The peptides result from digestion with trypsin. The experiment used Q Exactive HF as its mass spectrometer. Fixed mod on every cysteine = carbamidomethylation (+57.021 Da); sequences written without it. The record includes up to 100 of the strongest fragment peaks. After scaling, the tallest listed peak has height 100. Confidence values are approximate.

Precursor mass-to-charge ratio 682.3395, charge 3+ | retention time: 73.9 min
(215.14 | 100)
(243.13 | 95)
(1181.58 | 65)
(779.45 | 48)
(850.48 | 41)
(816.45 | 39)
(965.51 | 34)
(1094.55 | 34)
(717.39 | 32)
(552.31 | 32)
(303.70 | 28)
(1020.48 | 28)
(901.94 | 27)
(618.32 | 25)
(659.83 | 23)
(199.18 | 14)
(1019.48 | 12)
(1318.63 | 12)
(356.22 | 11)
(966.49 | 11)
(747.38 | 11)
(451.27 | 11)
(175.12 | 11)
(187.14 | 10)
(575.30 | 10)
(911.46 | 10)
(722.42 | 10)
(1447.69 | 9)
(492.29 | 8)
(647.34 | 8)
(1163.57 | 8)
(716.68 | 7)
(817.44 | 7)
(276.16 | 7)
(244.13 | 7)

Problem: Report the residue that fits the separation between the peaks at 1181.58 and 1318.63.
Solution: Gap of 137.05 observed, consistent with residue mass 137.06 for histidine (H).

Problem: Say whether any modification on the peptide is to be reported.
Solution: None to report.

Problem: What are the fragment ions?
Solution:
| m/z | ion |
|---|---|
| 175.12 | y1 +R |
| 451.27 | y3 +IY |
| 552.31 | y4 +T |
| 722.42 | y6 +GL |
| 779.45 | y7 +G |
| 850.48 | y8 +A |
| 965.51 | y9 +D |
| 1094.55 | y10 +E |
| 1181.58 | y11 +S |
| 1318.63 | y12 +H |
| 659.83 | y12^2 |
| 1447.69 | y13 +E |
| 901.94 | y16^2 +LIE |
| 966.49 | y17^2 +E |
| 243.13 | b2 +LE |
| 356.22 | b3 +L |
| 1163.57 | y11-H2O |
| 215.14 | a2 |

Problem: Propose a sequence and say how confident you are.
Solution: LELIEEHSEDAGGLTIYR
Confidence: 90%